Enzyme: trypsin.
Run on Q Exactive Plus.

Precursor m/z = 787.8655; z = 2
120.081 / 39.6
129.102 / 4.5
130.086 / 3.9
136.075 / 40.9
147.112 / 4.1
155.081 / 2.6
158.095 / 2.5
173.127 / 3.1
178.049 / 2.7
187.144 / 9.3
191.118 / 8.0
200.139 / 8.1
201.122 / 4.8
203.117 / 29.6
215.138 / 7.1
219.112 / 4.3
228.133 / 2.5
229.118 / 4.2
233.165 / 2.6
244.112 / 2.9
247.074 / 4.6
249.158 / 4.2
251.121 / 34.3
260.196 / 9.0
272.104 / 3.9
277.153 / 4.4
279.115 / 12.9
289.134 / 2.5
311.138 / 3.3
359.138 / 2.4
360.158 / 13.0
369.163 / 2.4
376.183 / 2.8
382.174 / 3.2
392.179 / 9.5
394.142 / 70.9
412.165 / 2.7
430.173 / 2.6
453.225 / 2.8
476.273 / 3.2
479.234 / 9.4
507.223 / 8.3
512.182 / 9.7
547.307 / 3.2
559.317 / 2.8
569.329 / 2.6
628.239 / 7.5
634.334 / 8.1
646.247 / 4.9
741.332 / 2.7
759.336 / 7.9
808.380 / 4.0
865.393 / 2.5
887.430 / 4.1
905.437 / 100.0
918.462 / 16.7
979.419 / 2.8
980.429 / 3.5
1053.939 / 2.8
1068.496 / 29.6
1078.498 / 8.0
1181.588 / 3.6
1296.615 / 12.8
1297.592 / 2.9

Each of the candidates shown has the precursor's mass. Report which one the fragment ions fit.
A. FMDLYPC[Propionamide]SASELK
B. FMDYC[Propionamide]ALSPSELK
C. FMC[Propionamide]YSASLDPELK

Answer: A

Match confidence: strong
Ions assigned: 905.437 [y8]; 394.142 [b3]; 136.075 [immonium Y]; 120.081 [immonium F]; 251.121 [a2]; 1068.496 [y9]; 360.158 [internal-MDL]; 279.115 [b2]; 1296.615 [y11]; 392.179 [internal-DLY]; 479.234 [a4]; 260.196 [y2]; 507.223 [b4]; 634.334 [y6]; 646.247 [internal-PC[Propionamide]SASE]; 201.122 [internal-DL-CO]; 247.074 [internal-MD]; 129.102 [y1-H2O]; 277.153 [internal-LY]; 229.118 [internal-DL]; 249.158 [internal-LY-CO]; 147.112 [y1]; 887.430 [y8-H2O]; 808.380 [y7]; 130.086 [y1-NH3]; 272.104 [internal-PC[Propionamide]]; 1181.588 [y10]; 476.273 [y4]; 547.307 [y5]; 244.112 [internal-PC[Propionamide]-CO]; 453.225 [y8++]; 430.173 [internal-PC[Propionamide]SA]; 359.138 [internal-PC[Propionamide]S]